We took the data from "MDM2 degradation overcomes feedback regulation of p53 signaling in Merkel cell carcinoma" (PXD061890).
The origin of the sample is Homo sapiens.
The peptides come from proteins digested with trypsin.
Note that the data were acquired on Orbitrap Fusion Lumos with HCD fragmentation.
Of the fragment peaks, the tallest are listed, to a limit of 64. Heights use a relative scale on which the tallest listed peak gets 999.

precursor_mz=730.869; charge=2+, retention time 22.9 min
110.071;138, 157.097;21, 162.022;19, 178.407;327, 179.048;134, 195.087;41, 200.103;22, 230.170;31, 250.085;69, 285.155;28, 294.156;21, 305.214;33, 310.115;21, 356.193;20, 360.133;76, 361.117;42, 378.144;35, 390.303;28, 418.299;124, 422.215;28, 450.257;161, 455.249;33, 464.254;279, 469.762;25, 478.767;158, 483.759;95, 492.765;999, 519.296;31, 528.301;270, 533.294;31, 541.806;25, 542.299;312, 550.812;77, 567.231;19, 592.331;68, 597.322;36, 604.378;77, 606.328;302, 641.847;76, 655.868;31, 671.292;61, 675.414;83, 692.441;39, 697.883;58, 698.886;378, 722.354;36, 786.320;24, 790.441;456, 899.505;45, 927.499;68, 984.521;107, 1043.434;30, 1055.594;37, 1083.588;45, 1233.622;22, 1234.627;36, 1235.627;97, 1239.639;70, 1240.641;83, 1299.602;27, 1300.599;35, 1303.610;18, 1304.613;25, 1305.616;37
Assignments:
| m/z | ion |
|---|---|
| 110.071 | imm(H) |
| 157.097 | GV internal |
| 179.048 | y1 |
| 195.087 | HG internal |
| 200.103 | QA internal |
| 250.085 | y2 |
| 285.155 | GVQ internal |
| 294.156 | HGV internal |
| 305.214 | cleaved tag |
| 310.115 | DHG internal |
| 356.193 | GVQA internal |
| 360.133 | y3-H2O |
| 361.117 | y3-NH3 |
| 378.144 | y3 |
| 390.303 | a1 |
| 418.299 | b1 |
| 422.215 | HGVQ internal |
| 455.249 | b5-H2O++ |
| 464.254 | b5++ |
| 483.759 | b6-H2O++ |
| 492.765 | b6++ |
| 533.294 | b7-H2O++ |
| 542.299 | b7++ |
| 597.322 | b8-H2O++ |
| 604.378 | b2 |
| 606.328 | b8++ |
| 641.847 | b9++ |
| 671.292 | y6 |
| 675.414 | b3 |
| 722.354 | p-NH3++ |
| 786.320 | y7 |
| 790.441 | b4 |
| 899.505 | a5 |
| 927.499 | b5 |
| 984.521 | b6 |
| 1043.434 | y9 |
| 1055.594 | a7 |
| 1083.588 | b7 |
Sequence: [TMTpro]-LWADHGVQAC[Carbamidomethyl] (confidence 99%)
Molecular formula: C58[13C]7H98N16[15N]2O18S
Calculated monoisotopic mass: 1459.7203 Da
Intensity explained: 66%
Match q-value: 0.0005
From protein: Guanine nucleotide-binding protein G(i) subunit alpha-2 (GNAI2, P04899)
Taxon: Homo sapiens
Residues the ladder does not order: none